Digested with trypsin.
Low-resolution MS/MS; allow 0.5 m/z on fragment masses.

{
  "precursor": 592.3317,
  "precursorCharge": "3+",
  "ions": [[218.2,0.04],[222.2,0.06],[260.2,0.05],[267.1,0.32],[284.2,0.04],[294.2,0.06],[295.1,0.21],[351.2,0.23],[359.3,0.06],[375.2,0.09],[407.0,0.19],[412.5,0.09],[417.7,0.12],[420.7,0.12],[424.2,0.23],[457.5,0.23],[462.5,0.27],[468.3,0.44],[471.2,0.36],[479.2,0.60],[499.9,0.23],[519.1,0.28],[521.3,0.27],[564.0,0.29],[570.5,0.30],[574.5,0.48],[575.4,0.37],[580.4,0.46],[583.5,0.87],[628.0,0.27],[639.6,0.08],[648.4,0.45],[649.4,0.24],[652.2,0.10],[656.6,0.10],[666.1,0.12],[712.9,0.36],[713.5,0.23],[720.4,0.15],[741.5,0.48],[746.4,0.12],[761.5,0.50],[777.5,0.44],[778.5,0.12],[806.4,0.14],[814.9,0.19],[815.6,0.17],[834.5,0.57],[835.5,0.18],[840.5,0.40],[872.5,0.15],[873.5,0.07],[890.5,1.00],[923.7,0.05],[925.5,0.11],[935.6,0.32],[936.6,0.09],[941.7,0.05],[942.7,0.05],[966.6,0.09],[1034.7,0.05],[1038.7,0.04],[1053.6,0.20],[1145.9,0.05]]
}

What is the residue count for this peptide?
It contains 18 residues.

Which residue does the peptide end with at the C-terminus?
Lysine (K).

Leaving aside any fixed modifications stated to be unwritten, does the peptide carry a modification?
No, none.

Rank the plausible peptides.
TNNKVALVTGGAQGIGFK
Reliability: almost certain
Next best: none

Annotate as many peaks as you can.
y2	294.2
y3	351.2
y9²⁺	417.7
b8²⁺	420.7
b9-H2O²⁺	462.5
y10²⁺	468.3
b9²⁺	471.2
b10²⁺	499.9
y5	521.3
b12²⁺	564.0
y12²⁺	574.5
b13²⁺	628.0
y6	649.4
b14²⁺	656.6
b15²⁺	712.9
y7	720.4
b16²⁺ or b7	741.5
y8	777.5
y8 M+1	778.5
b17²⁺	814.9
y9	834.5
y9 M+1	835.5
b8	840.5
b9-H2O	923.7
y10	935.6
y10 M+1	936.6
b9	941.7
y11	1034.7
b11-NH3	1038.7

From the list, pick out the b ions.
b8, b9, b10, b12, b13, b14, b15 and b17.

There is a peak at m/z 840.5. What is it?
Peak at m/z 840.5, assigned b8: the first 8 residues (TNNKVALV), charge 1+.

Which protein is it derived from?
Diacetyl reductase [(S)-acetoin forming] (butA, P66775), residues 2 to 19.

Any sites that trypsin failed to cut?
1, namely after K4.